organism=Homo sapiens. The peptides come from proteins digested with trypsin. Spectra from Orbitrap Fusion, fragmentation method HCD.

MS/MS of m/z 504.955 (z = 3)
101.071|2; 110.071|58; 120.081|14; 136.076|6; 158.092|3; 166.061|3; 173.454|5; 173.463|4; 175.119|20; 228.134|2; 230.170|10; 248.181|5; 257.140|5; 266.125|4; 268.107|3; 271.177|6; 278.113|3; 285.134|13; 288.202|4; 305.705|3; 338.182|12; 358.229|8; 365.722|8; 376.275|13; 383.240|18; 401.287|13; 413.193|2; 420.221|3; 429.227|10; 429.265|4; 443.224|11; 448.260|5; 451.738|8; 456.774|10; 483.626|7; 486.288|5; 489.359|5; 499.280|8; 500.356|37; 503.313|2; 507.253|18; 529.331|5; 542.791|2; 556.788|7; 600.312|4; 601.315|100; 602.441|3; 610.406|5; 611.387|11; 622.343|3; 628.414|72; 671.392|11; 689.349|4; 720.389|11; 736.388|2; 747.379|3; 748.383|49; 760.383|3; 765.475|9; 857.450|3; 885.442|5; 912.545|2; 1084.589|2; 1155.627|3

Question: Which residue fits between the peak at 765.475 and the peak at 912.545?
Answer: Delta = 147.070; match: phenylalanine (F) (residue mass 147.068).

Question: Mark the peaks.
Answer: 175.119 is y1, 288.202 is y2, 401.287 is y3, 500.356 is y4, 628.414 is y5, 765.475 is y6, 383.240 is y6^2, 912.545 is y7, 456.774 is y7^2, 1084.589 is y9, 1155.627 is y10, 358.229 is b1, 429.265 is b2, 486.288 is b3, 601.315 is b4, 748.383 is b5, 885.442 is b6, 443.224 is b6^2, 507.253 is b7^2, 556.788 is b8^2, 158.092 is y1-NH3, 271.177 is y2-NH3, 611.387 is y5-NH3, 448.260 is y7-NH3^2, 720.389 is a5, 857.450 is a6, 499.280 is p-NH3^3, 228.134 is internal QV, 257.140 is internal FH-CO, 266.125 is internal HQ, 285.134 is internal FH, 413.193 is internal FHQ, 101.071 is immonium Q, 110.071 is immonium H, 120.081 is immonium F, 230.170 is whole tag

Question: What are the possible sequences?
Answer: (tmt)-QAGDFHQVIIR
Confidence: 99%
Other possibilities: none

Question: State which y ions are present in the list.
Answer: y1, y2, y3, y4, y5, y6, y7, y9 and y10.